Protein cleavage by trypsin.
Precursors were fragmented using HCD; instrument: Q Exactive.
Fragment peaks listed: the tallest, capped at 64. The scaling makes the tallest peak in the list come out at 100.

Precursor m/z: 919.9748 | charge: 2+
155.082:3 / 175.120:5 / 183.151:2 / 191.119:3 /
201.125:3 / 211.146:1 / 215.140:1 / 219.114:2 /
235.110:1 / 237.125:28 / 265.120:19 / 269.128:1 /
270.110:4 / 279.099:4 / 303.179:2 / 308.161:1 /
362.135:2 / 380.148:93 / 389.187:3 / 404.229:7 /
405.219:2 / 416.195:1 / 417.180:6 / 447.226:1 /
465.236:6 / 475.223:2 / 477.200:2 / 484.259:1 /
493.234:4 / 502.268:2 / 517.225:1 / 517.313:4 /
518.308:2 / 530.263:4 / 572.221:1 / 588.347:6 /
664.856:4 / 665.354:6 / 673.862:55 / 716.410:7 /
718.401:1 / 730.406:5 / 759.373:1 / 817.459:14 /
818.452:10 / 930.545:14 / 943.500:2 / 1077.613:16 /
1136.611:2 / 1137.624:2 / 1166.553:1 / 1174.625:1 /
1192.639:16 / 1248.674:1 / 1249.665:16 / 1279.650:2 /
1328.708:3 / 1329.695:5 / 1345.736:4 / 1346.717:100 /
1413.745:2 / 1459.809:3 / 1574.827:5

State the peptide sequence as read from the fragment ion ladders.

A precursor at m/z 919.9748 with charge 2+ means a neutral mass of 1837.935 Da.

y series, read from the C-terminus, beginning at water plus a proton (19.018):
y1 175.120: +156.102 = R
y2 303.179: +128.059 = Q
y3 404.229: +101.050 = T
y4 517.313: +113.084 = L/I
y5 588.347: +71.034 = A
y6 716.410: +128.063 = Q
y7 817.459: +101.049 = T
y8 930.545: +113.086 = L/I
y9 1077.613: +147.068 = F
y10 1192.639: +115.026 = possibly D
y11 1249.665: +57.026 = G
y12 1346.717: +97.052 = P
y13 1459.809: +113.092 = L/I
y14 1574.827: +115.018 = D
Gap from the last y ion to MH+: 264.12 = a gap consistent with T + Y

We read the b series from the N-terminus, starting from a proton (1.007):
b2 265.120: +264.113 = a gap consistent with T + Y
b3 380.148: +115.028 = D
b4 493.234: +113.086 = L/I

Result: <264.113>DLPG<115.026>FLTQALTQR, incomplete where a mass is shown. L is written for L/I.

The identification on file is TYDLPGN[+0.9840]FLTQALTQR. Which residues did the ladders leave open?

TY accounts for the 264.113 gap (calc. 264.111).
N[+0.9840] accounts for the 115.026 gap (calc. 115.027).
The whole peptide comes to 1837.921 Da, against 1837.935 measured.

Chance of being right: 99%
Peak labels: internal PG at 155.082; y1 at 175.120; internal LP-CO at 183.151; internal LP at 211.146; internal LT at 215.140; a2 at 237.125; b2 at 265.120; internal PGN[+0.9840] at 270.110; internal YD at 279.099; y2 at 303.179; b3-H2O at 362.135; b3 at 380.148; y3 at 404.229; internal PGN[+0.9840]F at 417.180; a4 at 465.236; b4-H2O at 475.223; b4 at 493.234; y4 at 517.313; internal PGN[+0.9840]FL at 530.263; y5 at 588.347; y12-H2O^2+ at 664.856; y12-NH3^2+ at 665.354; y12^2+ at 673.862; y6 at 716.410; y13^2+ at 730.406; y7 at 817.459; y8 at 930.545; y9 at 1077.613; y10-H2O at 1174.625; y10 at 1192.639; y11 at 1249.665; y12-H2O at 1328.708; y12-NH3 at 1329.695; y12 at 1346.717; y13 at 1459.809; y14 at 1574.827